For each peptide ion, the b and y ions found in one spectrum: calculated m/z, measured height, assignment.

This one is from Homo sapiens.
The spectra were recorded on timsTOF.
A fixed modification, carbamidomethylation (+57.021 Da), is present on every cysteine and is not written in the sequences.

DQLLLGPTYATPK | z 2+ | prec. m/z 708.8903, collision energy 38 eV
244.093 = 0.44 b2
244.166 = 0.15 y2
345.213 = 0.34 y3
357.177 = 1.00 b3
416.250 = 0.16 y4
470.261 = 0.32 b4
579.314 = 0.17 y5
583.345 = 0.17 b5
640.366 = 0.12 b6
680.361 = 0.07 y6
737.419 = 0.08 b7
777.414 = 0.29 y7
834.436 = 0.62 y8
947.520 = 0.82 y9
1060.604 = 0.14 y10
1173.615 = 0.13 b11
1173.688 = 0.13 y11

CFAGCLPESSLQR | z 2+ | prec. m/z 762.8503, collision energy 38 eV
379.143 = 0.32 b3
590.326 = 0.91 y5
709.280 = 0.79 b6
719.368 = 0.73 y6
816.421 = 0.92 y7
929.505 = 0.33 y8
1089.536 = 0.17 y9
1109.439 = 0.52 b10
1146.557 = 0.36 y10
1217.594 = 1.00 y11

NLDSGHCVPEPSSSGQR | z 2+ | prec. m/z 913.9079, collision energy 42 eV
718.348 = 0.30 y7
784.304 = 0.87 b7
847.390 = 1.00 y8
883.373 = 0.81 b8
944.443 = 0.67 y9
1043.512 = 0.97 y10
1203.542 = 0.59 y11

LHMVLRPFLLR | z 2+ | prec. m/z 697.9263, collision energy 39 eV
175.119 = 0.58 y1
251.150 = 0.49 b2
382.191 = 0.58 b3
481.259 = 0.94 b4
548.355 = 0.52 y4
594.343 = 0.62 b5
645.408 = 1.00 y5
750.444 = 0.45 b6
847.497 = 0.56 b7
914.593 = 0.44 y7
994.565 = 0.53 b8
1144.702 = 0.69 y9
1220.734 = 0.42 b10

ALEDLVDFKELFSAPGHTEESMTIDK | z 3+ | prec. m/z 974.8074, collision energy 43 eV
314.171 = 0.74 b3
375.224 = 0.90 y3
429.198 = 0.82 b4
476.271 = 0.53 y4
542.282 = 0.69 b5
607.312 = 0.49 y5
641.350 = 0.66 b6
672.809 = 1.00 y12++
694.344 = 0.27 y6
708.327 = 0.69 y13++
710.872 = 0.96 b12++
751.843 = 0.49 y14++
756.377 = 0.59 b7
823.387 = 0.11 y7
825.377 = 0.90 y15++
946.441 = 0.77 y17++
952.429 = 0.48 y8
1010.488 = 0.62 y18++
1053.477 = 0.31 y9
1084.022 = 0.62 y19++
1141.536 = 0.57 y20++
1158.555 = 0.53 b21++
1191.070 = 0.49 y21++
1247.612 = 0.39 y22++
1344.610 = 0.34 y12
1415.647 = 0.47 y13

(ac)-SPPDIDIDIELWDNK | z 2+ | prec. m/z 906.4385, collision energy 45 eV
376.183 = 0.60 y3
552.266 = 0.79 b5
675.346 = 0.45 y5
780.377 = 0.33 b7
895.404 = 0.74 b8
917.473 = 0.40 y7
1032.500 = 0.33 y8
1137.531 = 1.00 b10

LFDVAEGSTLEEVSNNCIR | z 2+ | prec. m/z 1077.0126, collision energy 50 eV
376.187 = 0.62 b3
448.234 = 0.93 y3
475.255 = 0.78 b4
675.335 = 0.53 b6
676.320 = 0.20 y5
763.352 = 1.00 y6
862.420 = 0.30 y7
920.436 = 0.63 b9
1033.520 = 0.42 b10
1233.589 = 0.34 y10
1478.690 = 0.42 y13

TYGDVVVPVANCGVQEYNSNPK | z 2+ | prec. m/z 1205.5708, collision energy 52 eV
437.167 = 0.65 b4
536.235 = 1.00 b5
559.283 = 0.42 y5
635.304 = 0.24 b6
722.347 = 0.25 y6
734.372 = 0.24 b7
930.493 = 0.45 b9

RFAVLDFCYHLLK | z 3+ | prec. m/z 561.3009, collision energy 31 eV
373.281 = 0.26 y3
375.214 = 0.30 b3
474.282 = 0.47 b4
490.755 = 0.42 y7++
587.366 = 0.27 b5
604.810 = 0.20 y9++
673.403 = 0.21 y5
702.393 = 1.00 b6
833.434 = 0.33 y6
849.462 = 0.32 b7
1095.529 = 0.58 y8

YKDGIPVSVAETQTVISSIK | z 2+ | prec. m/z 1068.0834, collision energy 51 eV
347.229 = 0.07 y3
407.193 = 0.51 b3
434.261 = 0.43 y4
577.298 = 1.00 b5
747.461 = 0.42 y7
860.451 = 0.59 b8
875.520 = 0.40 y8
1362.747 = 0.17 y13